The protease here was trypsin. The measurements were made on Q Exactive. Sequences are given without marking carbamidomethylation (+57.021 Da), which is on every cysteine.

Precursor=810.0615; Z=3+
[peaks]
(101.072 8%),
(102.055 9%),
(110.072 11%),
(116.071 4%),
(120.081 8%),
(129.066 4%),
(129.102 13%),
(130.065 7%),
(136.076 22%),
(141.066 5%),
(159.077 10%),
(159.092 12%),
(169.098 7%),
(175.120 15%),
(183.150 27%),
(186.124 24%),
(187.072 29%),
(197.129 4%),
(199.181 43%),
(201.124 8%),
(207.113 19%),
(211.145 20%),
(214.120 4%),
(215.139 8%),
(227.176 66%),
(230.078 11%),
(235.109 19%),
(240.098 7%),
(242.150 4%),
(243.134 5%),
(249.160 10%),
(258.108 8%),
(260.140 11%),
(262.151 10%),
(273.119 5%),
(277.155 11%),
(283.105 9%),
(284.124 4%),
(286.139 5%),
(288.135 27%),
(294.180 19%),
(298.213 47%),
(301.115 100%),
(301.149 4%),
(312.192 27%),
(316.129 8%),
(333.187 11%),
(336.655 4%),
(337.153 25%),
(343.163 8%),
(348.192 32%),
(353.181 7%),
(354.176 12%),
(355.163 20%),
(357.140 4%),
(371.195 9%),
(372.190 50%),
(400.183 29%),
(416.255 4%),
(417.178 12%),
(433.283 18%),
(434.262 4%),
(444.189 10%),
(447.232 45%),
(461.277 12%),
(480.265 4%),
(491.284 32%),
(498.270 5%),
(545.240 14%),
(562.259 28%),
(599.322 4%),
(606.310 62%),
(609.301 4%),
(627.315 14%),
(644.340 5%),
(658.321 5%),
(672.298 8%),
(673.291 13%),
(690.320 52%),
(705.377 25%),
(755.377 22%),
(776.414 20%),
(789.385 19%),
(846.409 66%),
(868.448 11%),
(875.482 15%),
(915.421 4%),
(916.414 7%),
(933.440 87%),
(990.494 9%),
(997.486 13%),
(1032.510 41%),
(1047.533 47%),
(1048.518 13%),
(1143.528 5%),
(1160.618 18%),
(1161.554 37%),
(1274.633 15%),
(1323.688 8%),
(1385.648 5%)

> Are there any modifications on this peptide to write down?
No, there is none to report.

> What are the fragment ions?
175.120  y1+
262.151  y2+
333.187  y3+
447.232  y4+
562.259  y5+
690.320  y6+
789.385  y7+
846.409  y8+
933.440  y9+
1032.510  y10+
1161.554  y11+
1274.633  y12+
187.072  b2+
301.115  b3+
400.183  b4+
673.291  y6-NH3+
336.655  y6-H2O++
337.153  y6-NH3++
915.421  y9-H2O+
916.414  y9-NH3+
283.105  b3-H2O+
159.077  a2+
273.119  a3+
372.190  a4+
294.180  internal PIT-H2O
312.192  internal PIT
343.163  internal VQD
353.181  internal EQI-H2O
371.195  internal EQI
417.178  internal TWE
444.189  internal WEQ
498.270  internal PITW
545.240  internal TWEQ
627.315  internal PITWE
755.377  internal PITWEQ
101.072  immonium Q
102.055  immonium E
159.092  immonium W

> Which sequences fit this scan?
ADNVPITWEQIEVSGVQDNASR [secure]

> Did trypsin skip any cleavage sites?
No.